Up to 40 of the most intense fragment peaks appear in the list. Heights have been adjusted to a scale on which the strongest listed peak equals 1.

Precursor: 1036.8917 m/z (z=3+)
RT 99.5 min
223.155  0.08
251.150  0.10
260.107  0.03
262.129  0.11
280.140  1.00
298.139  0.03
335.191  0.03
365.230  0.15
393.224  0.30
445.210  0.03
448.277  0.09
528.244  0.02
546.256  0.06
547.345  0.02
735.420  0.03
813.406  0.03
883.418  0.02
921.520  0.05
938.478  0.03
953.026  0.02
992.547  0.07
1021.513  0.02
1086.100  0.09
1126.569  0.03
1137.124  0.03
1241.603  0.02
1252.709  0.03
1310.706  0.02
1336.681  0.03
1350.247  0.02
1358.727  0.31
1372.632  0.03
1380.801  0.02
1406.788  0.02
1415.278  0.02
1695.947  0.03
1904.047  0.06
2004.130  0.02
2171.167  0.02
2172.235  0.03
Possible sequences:
  AAHLPAEFTPAVHASLDKFLASVSTVLTSK (fairly high, 90%)
Molecular formula: C142H226N36O42; Theoretical neutral mass: 3107.6655 Da; Precursor error: -3.9 ppm; Explained intensity: 88%; Bonds covered: 13 of 29; Protein: Hemoglobin subunit alpha (HBA1, P69905); Residues: 111-140; Measured neutral mass: 3107.653 Da; Order taken from the database: A1-H3, P5-T9, P10-V12, H13-A14, S15-D17, F19-L20, S22-V23, S24-T25, T28-K30
Peak annotations: internal-HL-CO 223.155, internal-HL 251.150, b3-H2O 262.129, b3 280.140, internal-PAE 298.139, y3 335.191, a4 365.230, b4 393.224, internal-PAEF 445.210, y4 448.277, internal-PAEFT 546.256, y5 547.345, y7 735.420, y9 921.520, b9 938.478, y10 992.547, y21++ 1086.100, y12 1252.709, y26++ 1358.727, y13 1380.801, y27++ 1415.278, y16 1695.947, y18 1904.047, y21 2171.167

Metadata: The sample comes from Homo sapiens. Experimental condition: clinical group: rheumatoid arthritis; material: CD8+ T cells; method: LC-MS/MS Q Exactive. How were the ions fragmented? By HCD.